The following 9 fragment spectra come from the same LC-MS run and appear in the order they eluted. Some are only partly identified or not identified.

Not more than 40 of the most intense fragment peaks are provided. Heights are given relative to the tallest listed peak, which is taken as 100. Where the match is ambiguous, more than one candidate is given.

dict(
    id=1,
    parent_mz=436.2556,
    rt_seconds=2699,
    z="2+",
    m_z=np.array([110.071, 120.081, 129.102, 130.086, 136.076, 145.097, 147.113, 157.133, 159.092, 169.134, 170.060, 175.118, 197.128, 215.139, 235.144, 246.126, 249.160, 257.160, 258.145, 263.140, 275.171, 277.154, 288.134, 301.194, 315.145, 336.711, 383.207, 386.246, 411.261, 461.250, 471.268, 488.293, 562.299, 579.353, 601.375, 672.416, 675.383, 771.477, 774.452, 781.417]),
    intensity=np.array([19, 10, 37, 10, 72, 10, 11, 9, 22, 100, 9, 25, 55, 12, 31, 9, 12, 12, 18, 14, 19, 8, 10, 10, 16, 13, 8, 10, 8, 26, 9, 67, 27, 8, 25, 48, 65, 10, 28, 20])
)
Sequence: PVITWQK
Assignment confidence: high
Chemical formula: C42H66N10O10
Precursor error: +0.4 ppm
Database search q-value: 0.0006
Protein: Titin (Ttn, A2ASS6)
Protein positions: 32846-32852
Neutral mass: 870.497 Da
Assignments: 169.134 -> a(2); 675.383 -> y(5); 197.128 -> b(2); 129.102 -> y(1)-H2O; 774.452 -> y(6); 562.299 -> y(4); 461.250 -> y(3); 159.092 -> Imm-W; 275.171 -> y(2); 258.145 -> y(2)-NH3; 315.145 -> int WQ; 257.160 -> y(2)-H2O; 215.139 -> int IT; 147.113 -> y(1); 130.086 -> y(1)-NH3; 288.134 -> int TW; 411.261 -> b(4)

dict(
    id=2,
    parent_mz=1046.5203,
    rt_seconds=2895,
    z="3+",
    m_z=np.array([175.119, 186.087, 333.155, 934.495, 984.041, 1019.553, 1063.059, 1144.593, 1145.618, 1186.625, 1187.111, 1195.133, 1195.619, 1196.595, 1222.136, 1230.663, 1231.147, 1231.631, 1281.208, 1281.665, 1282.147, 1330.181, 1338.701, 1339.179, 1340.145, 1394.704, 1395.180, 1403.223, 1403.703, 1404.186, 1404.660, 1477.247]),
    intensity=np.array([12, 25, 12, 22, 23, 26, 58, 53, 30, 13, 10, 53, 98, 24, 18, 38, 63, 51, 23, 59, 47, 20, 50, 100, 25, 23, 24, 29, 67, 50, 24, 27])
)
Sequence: ANFEDTATYSAVATNSHGQ(deam)VSTNAAVVVRR
Assignment confidence: very low
Close rivals: ANFEDTATYSAVATNSHGQVSTN(deam)AAVVVRR (very low); ANFEDTATYSAVATN(deam)SHGQVSTNAAVVVRR (very low)
Neutral mass: 3136.539 Da
Assignments, taking the likeliest candidate: 1063.059 -> y(21) 2+; 1144.593 -> y(22) 2+; 1195.133 -> y(23) 2+; 1404.186 -> b(28) 2+; 1019.553 -> y(20) 2+; 186.087 -> b(2); 1395.180 -> b(28)-H2O 2+; 984.041 -> y(19) 2+; 1394.704 -> y(27)-NH3 2+; 934.495 -> y(18) 2+; 1330.181 -> y(26)-NH3 2+; 1222.136 -> y(24)-NH3 2+; 1186.625 -> y(23)-NH3 2+; 333.155 -> b(3); 175.119 -> y(1)

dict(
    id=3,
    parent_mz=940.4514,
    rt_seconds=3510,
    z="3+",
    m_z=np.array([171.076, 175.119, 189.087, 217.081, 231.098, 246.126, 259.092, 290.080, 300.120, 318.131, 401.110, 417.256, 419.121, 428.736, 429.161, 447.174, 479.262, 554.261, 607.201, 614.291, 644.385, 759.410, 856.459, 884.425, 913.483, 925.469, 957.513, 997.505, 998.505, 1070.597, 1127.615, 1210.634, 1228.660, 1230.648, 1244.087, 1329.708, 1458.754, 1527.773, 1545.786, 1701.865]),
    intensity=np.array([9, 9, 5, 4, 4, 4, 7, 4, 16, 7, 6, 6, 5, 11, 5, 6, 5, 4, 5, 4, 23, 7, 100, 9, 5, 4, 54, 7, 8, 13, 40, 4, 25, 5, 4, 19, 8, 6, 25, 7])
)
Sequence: STEEC(cam)LSYFGVSETTGLTPDQVK(gg)R with an M+1 precursor
Assignment confidence: fairly high
Chemical formula: C119H188N32O45S
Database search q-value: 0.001
Protein: Sarcoplasmic/endoplasmic reticulum calcium ATPase 1 (Atp2a1, Q8R429)
Protein positions: 8-31
Neutral mass: 2818.332 Da (M+1 peak)
Assignments: 856.459 -> y(6); 957.513 -> y(7); 1127.615 -> y(9); 1545.786 -> y(13); 1228.660 -> y(10); 644.385 -> y(4); 1329.708 -> y(11); 300.120 -> b(3)-H2O; 1070.597 -> y(8); 428.736 -> y(6) 2+; 175.119 -> y(1); 171.076 -> b(2)-H2O; 1458.754 -> y(12); 259.092 -> int EE; 318.131 -> b(3); 1701.865 -> y(15); 759.410 -> y(5); 997.505 -> y(17)-H2O 2+; 417.256 -> y(2); 401.110 -> int EEC(cam)-H2O; 447.174 -> b(4); 1527.773 -> y(13)-H2O; 189.087 -> b(2); 419.121 -> int EEC(cam); 429.161 -> b(4)-H2O; 607.201 -> b(5); 479.262 -> y(7) 2+; 217.081 -> int SE; 290.080 -> int EC(cam); 231.098 -> int TE

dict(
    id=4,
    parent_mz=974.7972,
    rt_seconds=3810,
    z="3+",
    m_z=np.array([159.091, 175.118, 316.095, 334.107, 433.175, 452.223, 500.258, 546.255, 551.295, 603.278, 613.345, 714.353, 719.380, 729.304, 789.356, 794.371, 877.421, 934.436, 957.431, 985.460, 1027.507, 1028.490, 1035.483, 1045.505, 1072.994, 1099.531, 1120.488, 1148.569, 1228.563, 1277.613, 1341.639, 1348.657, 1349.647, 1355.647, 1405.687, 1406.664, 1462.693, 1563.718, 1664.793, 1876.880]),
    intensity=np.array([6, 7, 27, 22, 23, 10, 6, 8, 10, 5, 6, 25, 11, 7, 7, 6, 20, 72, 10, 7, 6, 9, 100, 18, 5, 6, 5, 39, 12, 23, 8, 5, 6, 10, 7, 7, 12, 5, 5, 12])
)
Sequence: DSMVLGWKQPDTTGGAEITGYYVNYR with an M+1 precursor
Assignment confidence: high
Chemical formula: C130H193N33O42S
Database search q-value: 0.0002
Protein: Myomesin-1 (Myom1, Q62234)
Protein positions: 930-955
Neutral mass: 2921.370 Da (M+1 peak)
Assignments: 1035.483 -> y(8); 934.436 -> y(7); 1148.569 -> y(9); 316.095 -> b(3)-H2O; 714.353 -> y(5); 433.175 -> b(4); 1277.613 -> y(10); 334.107 -> b(3); 877.421 -> y(6); 1045.505 -> b(9); 1462.693 -> y(13); 1876.880 -> y(17); 452.223 -> y(3); 551.295 -> y(4); 1028.490 -> b(9)-NH3; 546.255 -> b(5); 175.118 -> y(1); 789.356 -> b(7); 985.460 -> b(19)-H2O 2+; 1405.687 -> y(12); 1027.507 -> b(9)-H2O; 159.091 -> Imm-W; 500.258 -> int GWKQ; 603.278 -> b(6); 1563.718 -> y(14); 1348.657 -> y(11); 1664.793 -> y(15)

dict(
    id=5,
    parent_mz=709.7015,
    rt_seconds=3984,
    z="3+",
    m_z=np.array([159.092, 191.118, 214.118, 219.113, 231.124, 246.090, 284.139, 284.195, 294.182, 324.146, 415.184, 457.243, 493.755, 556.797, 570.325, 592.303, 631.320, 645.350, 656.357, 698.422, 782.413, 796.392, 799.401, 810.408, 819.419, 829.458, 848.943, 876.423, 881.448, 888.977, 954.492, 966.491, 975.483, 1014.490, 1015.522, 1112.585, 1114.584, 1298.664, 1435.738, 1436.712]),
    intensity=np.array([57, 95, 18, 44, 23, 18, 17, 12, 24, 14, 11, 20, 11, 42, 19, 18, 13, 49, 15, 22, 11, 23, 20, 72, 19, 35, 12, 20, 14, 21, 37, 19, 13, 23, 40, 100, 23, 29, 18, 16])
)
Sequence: AFMNVKHWPWMKLYFK with an M+1 precursor
Assignment confidence: high
Chemical formula: C106H148N24O19S2
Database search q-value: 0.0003
Neutral mass: 2126.083 Da (M+1 peak)
Assignments: 1112.585 -> y(8); 191.118 -> a(2); 810.408 -> b(7)-H2O; 159.092 -> Imm-W; 219.113 -> b(2); 556.797 -> y(8) 2+; 1015.522 -> y(7); 954.492 -> y(14) 2+; 829.458 -> y(6); 1298.664 -> y(9); 294.182 -> y(2); 1014.490 -> b(8); 698.422 -> y(5); 888.977 -> y(13) 2+; 457.243 -> y(3); 570.325 -> y(4); 819.419 -> int PWMKLY; 1435.738 -> y(10); 214.118 -> int NV; 246.090 -> int MN; 284.139 -> int WP; 656.357 -> int PWMKL; 324.146 -> int HW; 782.413 -> y(11) 2+

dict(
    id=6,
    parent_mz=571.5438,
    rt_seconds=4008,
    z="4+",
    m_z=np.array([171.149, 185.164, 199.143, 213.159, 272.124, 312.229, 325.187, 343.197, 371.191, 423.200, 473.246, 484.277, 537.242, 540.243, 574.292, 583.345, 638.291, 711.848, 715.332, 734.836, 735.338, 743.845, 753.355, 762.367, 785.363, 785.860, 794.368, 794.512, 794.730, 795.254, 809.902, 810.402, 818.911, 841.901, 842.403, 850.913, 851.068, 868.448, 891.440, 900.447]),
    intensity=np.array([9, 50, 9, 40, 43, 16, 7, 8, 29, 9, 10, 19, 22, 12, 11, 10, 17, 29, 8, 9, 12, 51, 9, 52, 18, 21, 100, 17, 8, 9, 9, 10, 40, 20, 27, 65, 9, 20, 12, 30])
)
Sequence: GDVVIVLTGW(kyn)RPGSGFTNTM(ox)R
Assignment confidence: medium
Neutral mass: 2282.146 Da
Assignments: 794.368 -> y(14) 2+; 850.913 -> y(15) 2+; 762.367 -> y(14)-CH4SO 2+; 743.845 -> y(13) 2+; 185.164 -> int VI-CO; 272.124 -> b(3); 818.911 -> y(15)-CH4SO 2+; 213.159 -> int VI; 900.447 -> y(16) 2+; 711.848 -> y(13)-CH4SO 2+; 371.191 -> b(4); 842.403 -> y(15)-NH3 2+; 537.242 -> y(4); 785.860 -> y(14)-NH3 2+; 868.448 -> y(16)-CH4SO 2+; 841.901 -> y(15)-H2O 2+; 484.277 -> b(5); 785.363 -> y(6); 638.291 -> y(5); 312.229 -> int VVI; 735.338 -> y(13)-NH3 2+; 891.440 -> y(16)-H2O 2+; 574.292 -> y(5)-CH4SO; 583.345 -> b(6); 473.246 -> y(4)-CH4SO; 199.143 -> int VV; 734.836 -> y(13)-H2O 2+; 423.200 -> y(3); 171.149 -> int VV-CO; 715.332 -> y(12) 2+; 343.197 -> a(4)

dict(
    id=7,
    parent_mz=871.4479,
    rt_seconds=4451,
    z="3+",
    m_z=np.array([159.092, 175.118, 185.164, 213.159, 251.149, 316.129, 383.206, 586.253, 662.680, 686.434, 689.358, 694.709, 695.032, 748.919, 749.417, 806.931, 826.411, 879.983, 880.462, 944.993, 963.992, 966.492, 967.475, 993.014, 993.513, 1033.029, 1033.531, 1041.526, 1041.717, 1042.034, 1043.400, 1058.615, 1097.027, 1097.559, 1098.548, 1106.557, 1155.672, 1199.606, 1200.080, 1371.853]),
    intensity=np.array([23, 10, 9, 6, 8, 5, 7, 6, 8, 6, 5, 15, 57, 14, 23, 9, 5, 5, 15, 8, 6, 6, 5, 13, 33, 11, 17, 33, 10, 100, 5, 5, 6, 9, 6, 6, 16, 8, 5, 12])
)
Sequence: LTWEPPEFDGGSPILHYVLERR with an M+1 precursor
Assignment confidence: low
Neutral mass: 2611.322 Da (M+1 peak)
Assignments: 1042.034 -> y(18) 2+ isotope; 993.513 -> y(17) 2+ isotope; 1041.526 -> y(18) 2+; 159.092 -> Imm-W; 749.417 -> y(13) 2+ isotope; 1033.531 -> y(18)-NH3 2+ isotope; 748.919 -> y(13) 2+; 993.014 -> y(17) 2+; 1033.029 -> y(18)-NH3 2+; 175.118 -> y(1); 1097.559 -> y(19)-NH3 2+; 383.206 -> b(3)-H2O; 586.253 -> int PPEFD

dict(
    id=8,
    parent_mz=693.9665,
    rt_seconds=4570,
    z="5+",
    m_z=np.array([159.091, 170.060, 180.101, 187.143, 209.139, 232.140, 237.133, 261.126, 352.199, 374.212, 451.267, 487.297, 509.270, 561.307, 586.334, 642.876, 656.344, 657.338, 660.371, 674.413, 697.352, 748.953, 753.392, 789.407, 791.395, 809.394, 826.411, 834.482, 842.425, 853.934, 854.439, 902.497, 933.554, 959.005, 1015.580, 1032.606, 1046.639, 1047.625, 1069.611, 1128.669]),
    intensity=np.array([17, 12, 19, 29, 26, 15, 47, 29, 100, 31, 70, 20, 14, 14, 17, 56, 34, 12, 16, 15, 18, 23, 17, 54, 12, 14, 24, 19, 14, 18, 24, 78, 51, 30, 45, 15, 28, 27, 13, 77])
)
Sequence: none found
Neutral mass: 3464.796 Da

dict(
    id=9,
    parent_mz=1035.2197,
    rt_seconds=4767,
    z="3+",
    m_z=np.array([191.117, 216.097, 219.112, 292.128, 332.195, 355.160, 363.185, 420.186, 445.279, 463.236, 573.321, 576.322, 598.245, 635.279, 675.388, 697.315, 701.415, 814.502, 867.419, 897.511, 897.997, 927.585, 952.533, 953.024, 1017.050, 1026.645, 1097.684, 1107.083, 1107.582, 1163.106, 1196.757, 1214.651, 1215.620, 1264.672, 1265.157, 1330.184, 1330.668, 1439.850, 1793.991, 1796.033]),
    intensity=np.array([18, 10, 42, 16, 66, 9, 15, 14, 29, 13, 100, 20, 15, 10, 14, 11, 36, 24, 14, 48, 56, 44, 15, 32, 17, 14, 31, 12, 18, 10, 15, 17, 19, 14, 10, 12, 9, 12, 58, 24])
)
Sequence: AFLLMVSQYQQ(deam)PQENEVAVLLKPISEK
Assignment confidence: low
Close rivals: AFLLMVSQYQ(deam)QPQENEVAVLLKPISEK (low); AFLLMVSQ(deam)YQQPQENEVAVLLKPISEK (very low)
Protein: Adenylyl cyclase-associated protein 2 (Cap2, Q9CYT6)
Protein positions: 87-113
Neutral mass: 3102.637 Da
Assignments, taking the likeliest candidate: 573.321 -> y(5); 332.195 -> b(3); 1793.991 -> y(16); 897.511 -> y(16) 2+; 927.585 -> y(8); 219.112 -> b(2); 701.415 -> y(6); 953.024 -> y(17)-H2O 2+; 1097.684 -> y(10); 445.279 -> b(4); 814.502 -> y(7); 576.322 -> b(5); 1107.582 -> y(19) 2+; 191.117 -> a(2); 1017.050 -> y(18)-H2O 2+; 292.128 -> int QY; 1196.757 -> y(11); 363.185 -> y(3); 598.245 -> int PQENE; 1026.645 -> y(9); 420.186 -> int QYQ; 1264.672 -> y(22) 2+; 675.388 -> b(6); 1330.184 -> y(23) 2+; 1439.850 -> y(13); 697.315 -> int PQENEV; 216.097 -> int SQ; 1163.106 -> y(20)-NH3 2+; 355.160 -> int QQ(deam)P

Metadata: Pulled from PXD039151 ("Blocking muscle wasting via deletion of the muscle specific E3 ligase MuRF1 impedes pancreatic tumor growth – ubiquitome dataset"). The biological source of the sample is Mus musculus. Experimental condition: material: tibialis anterior muscle (pooled); extract: diGly (K-ε-GG) ubiquitin remnant peptide enrichment. Proteins were cut into peptides with trypsin. The measurements used Orbitrap Fusion Lumos as the mass spectrometer and HCD for fragmentation.